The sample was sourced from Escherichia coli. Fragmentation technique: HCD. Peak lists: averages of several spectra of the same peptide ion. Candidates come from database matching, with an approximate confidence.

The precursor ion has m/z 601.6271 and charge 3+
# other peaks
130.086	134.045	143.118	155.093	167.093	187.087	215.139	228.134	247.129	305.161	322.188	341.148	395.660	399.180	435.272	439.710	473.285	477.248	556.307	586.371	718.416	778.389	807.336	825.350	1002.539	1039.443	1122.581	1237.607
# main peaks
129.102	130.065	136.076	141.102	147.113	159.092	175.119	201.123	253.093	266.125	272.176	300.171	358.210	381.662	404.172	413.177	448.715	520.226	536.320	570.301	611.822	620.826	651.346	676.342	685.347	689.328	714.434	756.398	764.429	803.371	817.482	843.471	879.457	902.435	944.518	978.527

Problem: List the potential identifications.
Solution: HQNK[Carboxymethyl]DGSVDIDTLFR (0.99)

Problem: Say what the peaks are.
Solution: 879.457 y7+ | 651.346 y5+ | 536.320 y4+ | 520.226 b9++ | 764.429 y6+ | 175.119 y1+ | 404.172 b7-H2O++ | 413.177 b7++ | 978.527 y8+ | 266.125 b2+ | 1039.443 b9+ | 825.350 b7+ | 341.148 b5++ | 322.188 y2+ | 435.272 y3+ | 1122.581 y10+ | 305.161 y2-NH3+ | 1237.607 y11+ | 807.336 b7-H2O+ | 215.139 int TL